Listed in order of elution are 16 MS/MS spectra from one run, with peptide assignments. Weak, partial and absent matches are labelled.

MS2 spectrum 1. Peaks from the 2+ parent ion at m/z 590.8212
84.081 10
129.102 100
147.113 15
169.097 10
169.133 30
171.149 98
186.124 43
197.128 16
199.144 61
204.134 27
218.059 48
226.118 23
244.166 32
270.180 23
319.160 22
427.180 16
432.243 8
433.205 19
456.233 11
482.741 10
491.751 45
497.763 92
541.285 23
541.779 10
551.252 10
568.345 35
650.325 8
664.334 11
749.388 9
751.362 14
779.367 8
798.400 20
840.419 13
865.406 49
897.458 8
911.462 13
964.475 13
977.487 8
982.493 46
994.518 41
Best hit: GKPVDDPNLPK via the M+1 peak (high, 99%)
Bonds covered: 5 of 10
Fragment ions: 147.113 y1 | 244.166 y2 | 568.345 y5 | 798.400 y7 | 994.518 y9 | 497.763 y9^2 | 186.124 b2 | 129.102 y1-H2O | 977.487 y9-NH3 | 169.097 b2-NH3 | 427.180 int(PVDD) | 84.081 immonium K-NH3

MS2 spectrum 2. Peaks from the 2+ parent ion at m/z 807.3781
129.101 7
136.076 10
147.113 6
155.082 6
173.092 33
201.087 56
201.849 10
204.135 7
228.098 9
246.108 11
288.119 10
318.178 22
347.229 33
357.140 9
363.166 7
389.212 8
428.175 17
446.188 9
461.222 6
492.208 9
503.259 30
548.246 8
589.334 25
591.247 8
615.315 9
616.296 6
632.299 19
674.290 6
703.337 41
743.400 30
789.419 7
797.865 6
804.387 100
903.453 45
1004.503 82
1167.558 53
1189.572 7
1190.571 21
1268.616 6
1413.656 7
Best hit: AESGTYTVTAENANGK via the M+1 peak (high, 99%)
Bonds covered: 14 of 15
Fragment ions: 147.113 y1 | 204.135 y2 | 318.178 y3 | 389.212 y4 | 503.259 y5 | 632.299 y6 | 703.337 y7 | 804.387 y8 | 903.453 y9 | 1004.503 y10 | 1167.558 y11 | 1268.616 y12 | 201.087 b2 | 288.119 b3 | 446.188 b5 | 129.101 y1-H2O | 428.175 b5-H2O | 591.247 b6-H2O | 173.092 a2 | 797.865 precursor-H2O^2 | 228.098 int(SGT-H2O) | 246.108 int(SGT) | 136.076 immonium Y

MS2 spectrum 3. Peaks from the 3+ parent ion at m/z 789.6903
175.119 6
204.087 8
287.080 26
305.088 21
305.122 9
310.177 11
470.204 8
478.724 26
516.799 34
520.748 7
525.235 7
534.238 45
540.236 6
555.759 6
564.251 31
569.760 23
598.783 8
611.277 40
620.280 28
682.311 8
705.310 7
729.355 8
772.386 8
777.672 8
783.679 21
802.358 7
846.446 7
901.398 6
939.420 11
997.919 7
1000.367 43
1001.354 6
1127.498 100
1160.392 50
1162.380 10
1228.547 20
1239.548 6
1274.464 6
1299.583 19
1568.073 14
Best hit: AATKEEGDHQATPEGDANSFYK via the M+1 peak (fairly high, 90%)
Bonds covered: 9 of 21
Fragment ions: 310.177 y2 | 729.355 y6 | 901.398 y8 | 1127.498 y10 | 564.251 y10^2 | 1228.547 y11 | 1299.583 y12 | 997.919 y18^2 | 802.358 b8 | 939.420 b9 | 470.204 b9^2 | 534.238 b10^2 | 569.760 b11^2 | 1239.548 b12 | 620.280 b12^2 | 705.310 y13-H2O^2 | 525.235 b10-H2O^2 | 611.277 b12-H2O^2 | 783.679 precursor-NH3^3

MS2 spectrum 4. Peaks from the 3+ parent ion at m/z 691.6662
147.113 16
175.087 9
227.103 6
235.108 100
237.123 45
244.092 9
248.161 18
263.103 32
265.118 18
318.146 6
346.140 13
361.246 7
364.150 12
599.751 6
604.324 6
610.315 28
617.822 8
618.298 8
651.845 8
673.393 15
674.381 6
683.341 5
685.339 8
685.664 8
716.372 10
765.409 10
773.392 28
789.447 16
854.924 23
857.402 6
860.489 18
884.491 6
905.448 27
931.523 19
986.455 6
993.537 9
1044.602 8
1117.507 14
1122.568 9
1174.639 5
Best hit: DFTYNEEELAAGKNEITK via the M+1 peak (high, 99%)
Bonds covered: 12 of 17
Fragment ions: 147.113 y1 | 248.161 y2 | 361.246 y3 | 789.447 y7 | 860.489 y8 | 931.523 y9 | 1044.602 y10 | 651.845 y12^2 | 716.372 y13^2 | 773.392 y14^2 | 854.924 y15^2 | 905.448 y16^2 | 263.103 b2 | 364.150 b3 | 346.140 b3-H2O | 235.108 a2 | 237.123 int(TY-CO) | 244.092 int(NE) | 265.118 int(TY)

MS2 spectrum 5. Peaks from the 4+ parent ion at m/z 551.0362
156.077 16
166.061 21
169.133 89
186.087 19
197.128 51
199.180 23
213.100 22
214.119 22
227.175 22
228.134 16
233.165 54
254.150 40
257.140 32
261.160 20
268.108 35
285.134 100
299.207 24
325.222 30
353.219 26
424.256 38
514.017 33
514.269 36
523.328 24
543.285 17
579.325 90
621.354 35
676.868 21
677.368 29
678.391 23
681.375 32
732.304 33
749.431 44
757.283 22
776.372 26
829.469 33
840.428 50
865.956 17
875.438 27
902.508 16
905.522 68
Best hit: FHANFDVQHFKPEEITIK via the M+1 peak (fairly high, 85%)
Bonds covered: 6 of 17
Fragment ions: 829.469 y7 | 621.354 y10^2 | 865.956 y14^2 | 514.017 y17^4 | 285.134 b2 | 732.304 b6 | 676.868 y11-NH3^2 | 257.140 a2 | 514.269 y17^4 13C | 677.368 y11-NH3^2 13C

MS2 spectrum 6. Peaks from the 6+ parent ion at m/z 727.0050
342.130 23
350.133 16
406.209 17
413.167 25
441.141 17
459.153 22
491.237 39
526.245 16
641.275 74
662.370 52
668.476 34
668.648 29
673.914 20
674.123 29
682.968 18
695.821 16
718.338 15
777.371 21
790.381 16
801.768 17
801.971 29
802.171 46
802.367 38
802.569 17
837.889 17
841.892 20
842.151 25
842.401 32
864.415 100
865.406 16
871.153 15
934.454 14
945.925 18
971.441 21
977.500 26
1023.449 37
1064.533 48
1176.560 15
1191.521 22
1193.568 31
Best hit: DAYPEDAIDPINKPTFWPHTPEEQHDYVDKDAQPTHH via the M+3 peak (low, 55%)
Fragment ions: 491.237 y4 | 1023.449 y17^2 | 971.441 y24^3 | 350.133 b3

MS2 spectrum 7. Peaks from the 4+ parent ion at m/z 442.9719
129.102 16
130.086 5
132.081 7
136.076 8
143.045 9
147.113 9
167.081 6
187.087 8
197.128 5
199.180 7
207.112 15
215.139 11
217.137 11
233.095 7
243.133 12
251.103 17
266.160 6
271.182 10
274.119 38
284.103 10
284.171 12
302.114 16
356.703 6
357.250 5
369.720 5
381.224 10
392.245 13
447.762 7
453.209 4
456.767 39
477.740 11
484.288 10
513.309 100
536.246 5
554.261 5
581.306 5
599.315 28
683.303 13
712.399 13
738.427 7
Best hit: DYKFEIEMIDSLHK via the M+1 peak (high, 99%)
Bonds covered: 7 of 13
Fragment ions: 147.113 y1 | 284.171 y2 | 484.288 y4 | 599.315 y5 | 712.399 y6 | 356.703 y6^2 | 554.261 b4 | 683.303 b5 | 129.102 y1-H2O | 130.086 y1-NH3 | 266.160 y2-H2O | 581.306 y5-H2O | 477.740 y8-H2O^2 | 536.246 b4-H2O | 251.103 a2 | 453.209 int(DSLH) | 136.076 immonium Y

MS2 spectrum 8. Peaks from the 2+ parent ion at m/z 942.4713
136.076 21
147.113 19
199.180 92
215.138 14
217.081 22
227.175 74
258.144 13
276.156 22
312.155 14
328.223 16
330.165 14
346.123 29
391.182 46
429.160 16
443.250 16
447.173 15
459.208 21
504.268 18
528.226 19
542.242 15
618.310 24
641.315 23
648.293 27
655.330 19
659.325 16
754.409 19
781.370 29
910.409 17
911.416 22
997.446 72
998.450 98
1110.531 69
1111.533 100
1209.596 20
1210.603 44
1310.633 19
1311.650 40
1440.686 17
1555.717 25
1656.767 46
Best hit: ILTDETVLSEYNIDEK via the M+2 peak (high, 99%)
Bonds covered: 13 of 15
Fragment ions: 147.113 y1 | 276.156 y2 | 391.182 y3 | 504.268 y4 | 618.310 y5 | 781.370 y6 | 910.409 y7 | 997.446 y8 | 1110.531 y9 | 1209.596 y10 | 227.175 b2 | 328.223 b3 | 443.250 b4 | 258.144 y2-H2O | 655.330 b6-H2O | 199.180 a2 | 215.138 int(LT) | 217.081 int(TD) | 312.155 int(LTD-H2O) | 330.165 int(LTD) | 346.123 int(TDE) | 447.173 int(TDET) | 459.208 int(LTDE) | 136.076 immonium Y | 911.416 y7 13C | 998.450 y8 13C | 1111.533 y9 13C | 1210.603 y10 13C

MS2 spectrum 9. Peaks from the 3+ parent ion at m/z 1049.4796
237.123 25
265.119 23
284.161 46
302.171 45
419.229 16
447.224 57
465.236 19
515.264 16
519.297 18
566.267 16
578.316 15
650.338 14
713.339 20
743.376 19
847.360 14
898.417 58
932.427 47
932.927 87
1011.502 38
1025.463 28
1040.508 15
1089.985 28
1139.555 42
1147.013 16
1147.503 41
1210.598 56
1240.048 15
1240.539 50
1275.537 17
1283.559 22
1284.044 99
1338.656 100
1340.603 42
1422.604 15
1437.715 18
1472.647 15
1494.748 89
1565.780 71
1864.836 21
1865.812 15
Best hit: SLTYLSWDEGQPN[+0.9840]NAAKDDEC[+57.0215]VMMQIK via the M+2 peak (low, 45%) / SLTYLSWDEGQPNN[+0.9840]AAKDDEC[+57.0215]VMMQIK via the M+2 peak (low, 40%)
Fragment ions for the leading candidate: 519.297 y4 | 650.338 y5 | 1864.836 y16 | 932.927 y16^2 | 1025.463 y18^2 | 1089.985 y19^2 | 1147.503 y20^2 | 1240.539 y21^2 | 1284.044 y22^2 | 1340.603 y23^2 | 1472.647 y25^2 | 302.171 b3 | 465.236 b4 | 578.316 b5 | 1275.537 y22-NH3^2 | 284.161 b3-H2O | 447.224 b4-H2O | 237.123 int(TY-CO) | 265.119 int(TY)

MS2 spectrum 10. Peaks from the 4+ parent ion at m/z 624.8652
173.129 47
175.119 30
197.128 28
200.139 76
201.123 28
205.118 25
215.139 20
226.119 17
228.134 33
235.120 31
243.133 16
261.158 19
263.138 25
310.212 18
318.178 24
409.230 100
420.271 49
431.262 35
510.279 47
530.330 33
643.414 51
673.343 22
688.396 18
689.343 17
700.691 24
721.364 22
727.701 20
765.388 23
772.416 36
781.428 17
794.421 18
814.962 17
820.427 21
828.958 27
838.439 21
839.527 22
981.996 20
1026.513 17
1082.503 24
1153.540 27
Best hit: NELHNLLDKPQLAGIPVLVLGNK via the M+1 peak (fairly high, 90%)
Bonds covered: 8 of 22
Fragment ions: 261.158 y2 | 318.178 y3 | 431.262 y4 | 530.330 y5 | 643.414 y6 | 420.271 y8^2 | 721.364 b6 | 772.416 b14^2 | 828.958 b15^2 | 310.212 int(IPV)

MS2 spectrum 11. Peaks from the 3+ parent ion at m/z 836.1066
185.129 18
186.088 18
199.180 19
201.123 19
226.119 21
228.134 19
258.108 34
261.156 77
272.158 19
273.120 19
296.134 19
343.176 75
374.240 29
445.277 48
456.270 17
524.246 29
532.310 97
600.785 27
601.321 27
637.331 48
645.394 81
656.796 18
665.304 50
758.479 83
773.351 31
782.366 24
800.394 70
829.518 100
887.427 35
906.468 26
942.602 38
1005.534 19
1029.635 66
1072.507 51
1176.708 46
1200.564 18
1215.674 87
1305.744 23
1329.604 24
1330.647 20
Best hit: TGHLDLYSGQQEFSLALLSAINK via the M+1 peak (high, 99%)
Bonds covered: 17 of 22
Fragment ions: 261.156 y2 | 374.240 y3 | 445.277 y4 | 532.310 y5 | 645.394 y6 | 758.479 y7 | 829.518 y8 | 942.602 y9 | 1029.635 y10 | 1176.708 y11 | 1305.744 y12 | 296.134 b3 | 524.246 b5 | 637.331 b6 | 800.394 b7 | 887.427 b8 | 1072.507 b10 | 1200.564 b11 | 600.785 b11^2 | 1329.604 b12 | 665.304 b12^2 | 782.366 b14^2 | 656.796 b12-NH3^2 | 773.351 b14-H2O^2 | 185.129 int(LA) | 186.088 int(GQ) | 201.123 int(SL) | 228.134 int(IN) | 258.108 int(QE) | 273.120 int(SGQ)

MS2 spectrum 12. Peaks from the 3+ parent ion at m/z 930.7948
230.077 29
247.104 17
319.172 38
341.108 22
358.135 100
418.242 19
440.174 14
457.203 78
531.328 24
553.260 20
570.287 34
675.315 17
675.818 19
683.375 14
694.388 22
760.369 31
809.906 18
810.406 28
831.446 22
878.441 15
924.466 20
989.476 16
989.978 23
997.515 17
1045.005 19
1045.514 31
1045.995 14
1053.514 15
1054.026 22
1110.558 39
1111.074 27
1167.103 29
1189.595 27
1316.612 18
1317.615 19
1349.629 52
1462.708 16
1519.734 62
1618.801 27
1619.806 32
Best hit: DNQVLLQMEVVGIC[+57.0215]GSDVHYLVSGR via the M+2 peak (low, 50%) / DNQVLLQ[+0.9840]MEVVGIC[+57.0215]GSDVHYLVSGR via the M+1 peak (low, 50%)
Fragment ions for the leading candidate: 319.172 y3 | 418.242 y4 | 531.328 y5 | 694.388 y6 | 831.446 y7 | 1189.595 y11 | 1349.629 y12 | 675.315 y12^2 | 1462.708 y13 | 1519.734 y14 | 760.369 y14^2 | 1618.801 y15 | 809.906 y15^2 | 989.476 y18^2 | 1053.514 y19^2 | 230.077 b2 | 358.135 b3 | 457.203 b4 | 570.287 b5 | 683.375 b6 | 1045.005 y19-NH3^2 | 341.108 b3-NH3 | 440.174 b4-NH3 | 553.260 b5-NH3 | 675.818 y12^2 13C | 810.406 y15^2 13C | 989.978 y18^2 13C | 1045.514 y19-NH3^2 13C | 1619.806 y15 13C

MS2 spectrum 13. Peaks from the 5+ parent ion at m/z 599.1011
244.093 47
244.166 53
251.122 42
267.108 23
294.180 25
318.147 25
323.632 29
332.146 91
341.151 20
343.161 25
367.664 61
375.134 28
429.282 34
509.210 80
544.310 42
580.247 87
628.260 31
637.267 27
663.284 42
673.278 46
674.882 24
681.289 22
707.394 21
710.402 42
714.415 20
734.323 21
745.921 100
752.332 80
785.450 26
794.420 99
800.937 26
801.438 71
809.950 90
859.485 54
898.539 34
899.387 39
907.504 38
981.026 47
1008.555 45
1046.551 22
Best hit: HEAGNATAFMNEVQAAAEHLLAAVDGKPK via the M+1 peak (high, 99%)
Bonds covered: 18 of 28
Fragment ions: 244.166 y2 | 429.282 y4 | 544.310 y5 | 714.415 y7 | 785.450 y8 | 898.539 y9 | 674.882 y13^2 | 710.402 y14^2 | 745.921 y15^2 | 809.950 y16^2 | 859.485 y17^2 | 981.026 y19^2 | 1046.551 y20^2 | 267.108 b2 | 509.210 b5 | 580.247 b6 | 681.289 b7 | 341.151 b7^2 | 752.332 b8 | 637.267 b12^2 | 800.937 y16-H2O^2 | 801.438 y16-NH3^2 | 663.284 b7-H2O | 332.146 b7-H2O^2 | 734.323 b8-H2O | 367.664 b8-H2O^2 | 628.260 b12-H2O^2 | 244.093 int(NE) | 343.161 int(NEV) | 375.134 int(MNE)

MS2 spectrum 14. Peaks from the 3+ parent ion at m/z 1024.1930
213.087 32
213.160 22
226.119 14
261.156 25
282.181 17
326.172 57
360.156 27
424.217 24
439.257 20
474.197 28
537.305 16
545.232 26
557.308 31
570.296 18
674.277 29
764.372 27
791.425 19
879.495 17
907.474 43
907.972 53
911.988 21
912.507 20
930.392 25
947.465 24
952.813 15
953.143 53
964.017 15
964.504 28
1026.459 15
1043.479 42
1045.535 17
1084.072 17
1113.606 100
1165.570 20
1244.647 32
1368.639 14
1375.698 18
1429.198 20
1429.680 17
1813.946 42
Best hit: VLPDFNAEQQLPIDLMMPHTQILYNK via the M+2 peak (medium, 75%) / VLPDFN[+0.9840]AEQQLPIDLMMPHTQILYNK via the M+1 peak (very low, 10%)
Fragment ions for the leading candidate: 261.156 y2 | 424.217 y3 | 537.305 y4 | 879.495 y7 | 1113.606 y9 | 557.308 y9^2 | 1244.647 y10 | 1375.698 y11 | 1813.946 y15 | 907.474 y15^2 | 964.017 y16^2 | 952.813 y24^3 | 213.160 b2 | 326.172 int(LPD) | 360.156 int(PDF) | 439.257 int(LPID) | 474.197 int(PDFN) | 570.296 int(PIDLM) | 674.277 int(PDFNAE) | 907.972 y15^2 13C | 953.143 y24^3 13C

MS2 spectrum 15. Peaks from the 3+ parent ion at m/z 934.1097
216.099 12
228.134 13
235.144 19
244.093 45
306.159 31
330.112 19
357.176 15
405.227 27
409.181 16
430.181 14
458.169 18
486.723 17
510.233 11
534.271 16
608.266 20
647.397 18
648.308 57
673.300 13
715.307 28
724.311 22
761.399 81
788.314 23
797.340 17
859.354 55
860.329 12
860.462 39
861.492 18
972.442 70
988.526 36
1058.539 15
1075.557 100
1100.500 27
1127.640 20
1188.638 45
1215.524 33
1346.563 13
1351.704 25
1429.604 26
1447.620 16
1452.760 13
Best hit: HGDVTYDAIQDMTYLSQVLNEVMR via the M+2 peak (high, 99%)
Bonds covered: 19 of 23
Fragment ions: 306.159 y2 | 405.227 y3 | 534.271 y4 | 648.308 y5 | 761.399 y6 | 860.462 y7 | 988.526 y8 | 1075.557 y9 | 1188.638 y10 | 1351.704 y11 | 1452.760 y12 | 409.181 b4 | 510.233 b5 | 673.300 b6 | 788.314 b7 | 859.354 b8 | 430.181 b8^2 | 972.442 b9 | 486.723 b9^2 | 1100.500 b10 | 1215.524 b11 | 608.266 b11^2 | 1346.563 b12 | 1447.620 b13 | 724.311 b13^2 | 1058.539 y9-NH3 | 1429.604 b13-H2O | 715.307 b13-H2O^2 | 797.340 b14-NH3^2 | 216.099 int(SQ) | 228.134 int(QV) | 244.093 int(QD) | 357.176 int(IQD)

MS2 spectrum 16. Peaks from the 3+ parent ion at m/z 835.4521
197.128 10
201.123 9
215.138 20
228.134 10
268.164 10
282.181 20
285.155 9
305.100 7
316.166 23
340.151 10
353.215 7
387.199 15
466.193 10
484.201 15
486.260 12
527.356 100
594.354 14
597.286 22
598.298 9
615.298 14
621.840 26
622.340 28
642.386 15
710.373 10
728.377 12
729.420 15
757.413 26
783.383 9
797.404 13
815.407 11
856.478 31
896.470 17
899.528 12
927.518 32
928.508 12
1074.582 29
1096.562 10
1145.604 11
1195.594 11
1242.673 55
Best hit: EIDSGLLSVISFPAFAVDDPGLIK via the M+1 peak (fairly high, 90%)
Bonds covered: 11 of 23
Fragment ions: 527.356 y5 | 642.386 y6 | 757.413 y7 | 856.478 y8 | 927.518 y9 | 1074.582 y10 | 1145.604 y11 | 1242.673 y12 | 621.840 y12^2 | 615.298 b6 | 728.377 b7 | 815.407 b8 | 340.151 b3-H2O | 484.201 b5-H2O | 597.286 b6-H2O | 710.373 b7-H2O | 797.404 b8-H2O | 896.470 b9-H2O | 215.138 a2 | 201.123 int(LS) | 268.164 int(PGL) | 316.166 int(FPA) | 622.340 y12^2 13C

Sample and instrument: The analysed material came from Psylliodes chrysocephalus. Experimental condition: material: whole body, adult females (pool of 4). The proteins underwent trypsin digestion. The measurements used Q Exactive as the mass spectrometer and HCD for fragmentation.